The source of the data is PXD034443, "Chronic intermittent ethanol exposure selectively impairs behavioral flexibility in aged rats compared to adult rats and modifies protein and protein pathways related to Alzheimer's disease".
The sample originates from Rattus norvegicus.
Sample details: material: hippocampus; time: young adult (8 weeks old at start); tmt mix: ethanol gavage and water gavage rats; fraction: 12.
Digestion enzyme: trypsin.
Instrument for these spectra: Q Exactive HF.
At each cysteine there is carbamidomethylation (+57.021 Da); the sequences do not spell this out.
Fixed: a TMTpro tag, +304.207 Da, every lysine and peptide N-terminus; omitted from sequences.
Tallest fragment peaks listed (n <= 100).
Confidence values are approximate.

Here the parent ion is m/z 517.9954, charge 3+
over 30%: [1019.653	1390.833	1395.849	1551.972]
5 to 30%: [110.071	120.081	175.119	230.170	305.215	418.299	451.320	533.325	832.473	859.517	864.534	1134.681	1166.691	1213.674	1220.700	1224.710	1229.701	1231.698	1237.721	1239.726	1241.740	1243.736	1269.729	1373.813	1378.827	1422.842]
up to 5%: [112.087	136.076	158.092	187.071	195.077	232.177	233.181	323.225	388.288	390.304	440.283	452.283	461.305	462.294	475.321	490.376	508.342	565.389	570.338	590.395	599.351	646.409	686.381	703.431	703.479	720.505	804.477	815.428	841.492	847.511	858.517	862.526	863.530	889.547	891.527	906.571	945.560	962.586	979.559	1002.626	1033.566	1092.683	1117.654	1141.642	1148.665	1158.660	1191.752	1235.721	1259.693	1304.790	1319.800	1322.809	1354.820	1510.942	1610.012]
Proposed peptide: LDLGELKR, 99%
Chemical formula: C57[13C]14H124N14[15N]4O19; Mass error: +0.2 ppm; Explained intensity: 29%; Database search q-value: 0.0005; Order not fixed by the main ion series: none
Matched peaks:
175.12 y1
720.51 y3
906.57 y5
1019.65 y6
1134.68 y7
418.30 b1
533.33 b2
646.41 b3
703.43 b4
832.47 b5
945.56 b6
158.09 y1-NH3
590.40 y2-NH3
703.48 y3-NH3
889.55 y5-NH3
1002.63 y6-NH3
1117.65 y7-NH3
390.30 a1
804.48 a5
1551.97 prec
112.09 imm. R-NH3
305.22 whole tag